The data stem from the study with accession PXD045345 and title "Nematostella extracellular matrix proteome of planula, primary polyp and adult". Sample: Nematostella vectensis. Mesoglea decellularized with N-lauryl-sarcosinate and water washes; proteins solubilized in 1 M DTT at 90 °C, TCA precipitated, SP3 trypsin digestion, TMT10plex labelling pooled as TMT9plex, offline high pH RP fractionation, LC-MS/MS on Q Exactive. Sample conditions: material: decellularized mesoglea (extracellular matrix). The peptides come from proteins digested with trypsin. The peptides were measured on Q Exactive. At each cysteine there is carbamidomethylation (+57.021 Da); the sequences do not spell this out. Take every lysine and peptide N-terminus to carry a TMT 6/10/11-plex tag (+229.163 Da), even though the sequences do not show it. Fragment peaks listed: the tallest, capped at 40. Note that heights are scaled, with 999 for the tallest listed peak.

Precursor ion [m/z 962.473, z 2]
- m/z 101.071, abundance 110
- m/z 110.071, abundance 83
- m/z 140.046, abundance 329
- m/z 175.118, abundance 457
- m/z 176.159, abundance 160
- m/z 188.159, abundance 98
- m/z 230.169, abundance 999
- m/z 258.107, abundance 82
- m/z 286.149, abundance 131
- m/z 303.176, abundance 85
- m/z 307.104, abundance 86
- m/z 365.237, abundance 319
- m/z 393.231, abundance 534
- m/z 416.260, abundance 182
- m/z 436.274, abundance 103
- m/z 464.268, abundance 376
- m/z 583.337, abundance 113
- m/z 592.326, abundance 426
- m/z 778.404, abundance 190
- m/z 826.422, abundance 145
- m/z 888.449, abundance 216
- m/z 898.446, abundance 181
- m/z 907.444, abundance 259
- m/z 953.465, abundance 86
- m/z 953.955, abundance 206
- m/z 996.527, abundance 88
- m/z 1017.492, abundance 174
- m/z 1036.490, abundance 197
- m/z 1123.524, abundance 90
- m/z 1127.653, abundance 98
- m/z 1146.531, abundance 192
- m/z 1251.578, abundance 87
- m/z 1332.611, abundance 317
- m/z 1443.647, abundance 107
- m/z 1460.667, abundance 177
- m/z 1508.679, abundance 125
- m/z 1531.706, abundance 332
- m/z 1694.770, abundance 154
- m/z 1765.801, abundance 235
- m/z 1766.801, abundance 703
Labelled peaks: imm. Q = 101.07; y(1) = 175.12; intact tag = 230.17; QE internal = 258.11; y(2)-NH3 = 286.15; y(2) = 303.18; a(1) = 365.24; b(1) = 393.23; y(3) = 416.26; a(2) = 436.27; b(2) = 464.27; b(3) = 592.33; b(4) = 778.40; y(7) = 888.45; b(5) = 907.44; parent-H2O^2+ = 953.47; parent-NH3^2+ = 953.96; y(8) = 1017.49; b(6) = 1036.49; b(7) = 1123.52; y(9) = 1146.53; b(8) = 1251.58; y(10) = 1332.61; y(11)-NH3 = 1443.65; y(11) = 1460.67; b(10) = 1508.68; y(12) = 1531.71
Putative peptide: YAQWEESQQEIQR - high
Modified residues: only the fixed ones | Chemical formula: C81[13C]4H127N22[15N]O28 | Matched intensity: 73% | Bonds covered: 11 of 12 | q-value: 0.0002 | Protein: Crooked neck-like protein 1 (NEMVEDRAFT_v1g162041, A7RRV5) | Location: 88-100 | Species: Nematostella vectensis | Measured neutral mass: 1922.931 Da